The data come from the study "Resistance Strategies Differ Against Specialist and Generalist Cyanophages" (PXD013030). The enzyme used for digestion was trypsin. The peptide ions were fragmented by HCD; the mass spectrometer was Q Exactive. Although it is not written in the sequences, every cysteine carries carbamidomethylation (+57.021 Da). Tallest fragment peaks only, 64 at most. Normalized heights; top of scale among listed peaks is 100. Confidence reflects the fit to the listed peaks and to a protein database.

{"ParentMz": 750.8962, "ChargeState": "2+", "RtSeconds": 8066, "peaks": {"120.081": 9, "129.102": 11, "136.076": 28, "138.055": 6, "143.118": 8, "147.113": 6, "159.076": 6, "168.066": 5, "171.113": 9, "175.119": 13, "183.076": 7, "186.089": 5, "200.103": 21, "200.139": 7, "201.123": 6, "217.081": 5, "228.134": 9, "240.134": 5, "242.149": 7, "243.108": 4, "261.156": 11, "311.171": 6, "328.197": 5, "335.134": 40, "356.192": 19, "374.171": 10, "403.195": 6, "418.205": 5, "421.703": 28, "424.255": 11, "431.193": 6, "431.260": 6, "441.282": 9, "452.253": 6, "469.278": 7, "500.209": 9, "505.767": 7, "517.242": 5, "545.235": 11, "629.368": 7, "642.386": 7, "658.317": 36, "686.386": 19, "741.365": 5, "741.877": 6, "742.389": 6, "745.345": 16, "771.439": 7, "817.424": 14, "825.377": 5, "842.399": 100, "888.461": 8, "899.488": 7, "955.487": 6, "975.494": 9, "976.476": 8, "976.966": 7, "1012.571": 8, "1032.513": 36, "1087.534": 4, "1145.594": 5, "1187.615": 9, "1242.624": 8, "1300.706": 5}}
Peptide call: no reliable match